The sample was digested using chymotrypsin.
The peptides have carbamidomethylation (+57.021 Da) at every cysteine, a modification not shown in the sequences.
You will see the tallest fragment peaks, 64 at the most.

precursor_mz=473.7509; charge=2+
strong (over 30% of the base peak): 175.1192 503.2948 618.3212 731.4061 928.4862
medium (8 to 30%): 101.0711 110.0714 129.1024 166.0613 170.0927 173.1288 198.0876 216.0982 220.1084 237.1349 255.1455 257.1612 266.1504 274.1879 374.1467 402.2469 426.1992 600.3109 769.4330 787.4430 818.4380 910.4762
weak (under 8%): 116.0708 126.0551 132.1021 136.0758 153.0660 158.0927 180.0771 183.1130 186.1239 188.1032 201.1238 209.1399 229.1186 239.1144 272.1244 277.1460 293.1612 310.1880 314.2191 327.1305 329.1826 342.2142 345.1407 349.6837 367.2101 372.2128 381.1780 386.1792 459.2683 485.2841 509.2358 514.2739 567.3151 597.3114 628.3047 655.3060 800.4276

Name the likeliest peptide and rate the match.
1. QSLDTQVR	very strong, 99%

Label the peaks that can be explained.
y4	503.2948
y5	618.3212
y6	731.4061
y1	175.1192
b2-H2O	198.0876
y7	818.4380
y5-H2O	600.3109
y3	402.2469
y2	274.1879
internal SL-CO	173.1288
b4-H2O	426.1992
y2-NH3	257.1612
b2	216.0982
a1	101.0711
a2	188.1032
y1-NH3	158.0927
internal SL	201.1238
internal LD	229.1186
internal SL-H2O	183.1130
internal DTQ-H2O	327.1305
internal DTQ	345.1407
b6-H2O	655.3060
b3	329.1826
y7-H2O	800.4276
y4-H2O	485.2841

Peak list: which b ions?
b2 and b3.

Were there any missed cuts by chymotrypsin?
The chain stayed uncut after L3, which makes 1.

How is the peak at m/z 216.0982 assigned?
The peak at m/z 216.0982 comes from b2, that is, the first 2 residues (QS), charge 1+.

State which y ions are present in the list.
y1, y2, y3, y4, y5, y6 and y7.